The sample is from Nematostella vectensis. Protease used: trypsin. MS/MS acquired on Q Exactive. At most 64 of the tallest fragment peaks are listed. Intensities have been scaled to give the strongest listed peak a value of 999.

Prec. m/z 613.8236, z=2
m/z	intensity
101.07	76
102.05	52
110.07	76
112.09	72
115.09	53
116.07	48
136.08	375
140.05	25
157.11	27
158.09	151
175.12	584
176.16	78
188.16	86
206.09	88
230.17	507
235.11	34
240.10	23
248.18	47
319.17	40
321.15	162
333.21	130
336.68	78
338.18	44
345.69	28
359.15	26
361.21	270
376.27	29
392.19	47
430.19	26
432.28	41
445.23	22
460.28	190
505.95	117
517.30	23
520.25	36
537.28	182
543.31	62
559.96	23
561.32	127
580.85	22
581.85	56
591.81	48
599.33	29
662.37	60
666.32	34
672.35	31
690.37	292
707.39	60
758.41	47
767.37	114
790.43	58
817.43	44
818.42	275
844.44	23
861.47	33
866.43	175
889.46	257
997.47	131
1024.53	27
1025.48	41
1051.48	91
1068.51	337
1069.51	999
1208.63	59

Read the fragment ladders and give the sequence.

The 2+ precursor ion, m/z 613.8236, has neutral mass 1225.633 Da.

The y ions, taken from the C-terminus, build up from water plus a proton (19.018):
y1 175.12: +156.10 = R
y2 338.18: +163.06 = Y
y4 537.28: +199.10 = a gap that could be A + Q
y5 666.32: +129.04 = E
y6 767.37: +101.05 = T
y7 866.43: +99.06 = V
Delta (MH+ - last y): 360.21 = M with the terminal +229.16

b series, N-terminal end first, starting from the mass of a proton (1.007):
b1 361.21: +360.20 = M with the terminal +229.16
b2 460.28: +99.07 = V
b3 561.32: +101.04 = T
b4 690.37: +129.05 = E
b5 818.42: +128.05 = Q
b6 889.46: +71.04 = A
Mass difference, last b ion to MH+ minus H2O: 319.17 = a gap that could be R + Y

The peptide assignment is [+229.1629]-MVTEQAYR, for which the calculated mass is 1225.633 Da.

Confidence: 99%
Assigned peaks:
y1	175.12
y2	338.18
y4	537.28
y5	666.32
y6	767.37
y7	866.43
b1	361.21
b2	460.28
b3	561.32
b4	690.37
b5	818.42
b6	889.46
y1-H2O	157.11
y1-NH3	158.09
y2-NH3	321.15
y3-NH3	392.19
y4-NH3	520.25
b3-H2O	543.31
b4-H2O	672.35
a1	333.21
a2	432.28
a4	662.37
a5	790.43
a6	861.47
int. AY	235.11
int. TEQ	359.15
int. TEQA	430.19
Q immonium	101.07
E immonium	102.05
R-NH3 immonium	112.09
Y immonium	136.08
whole tag	230.17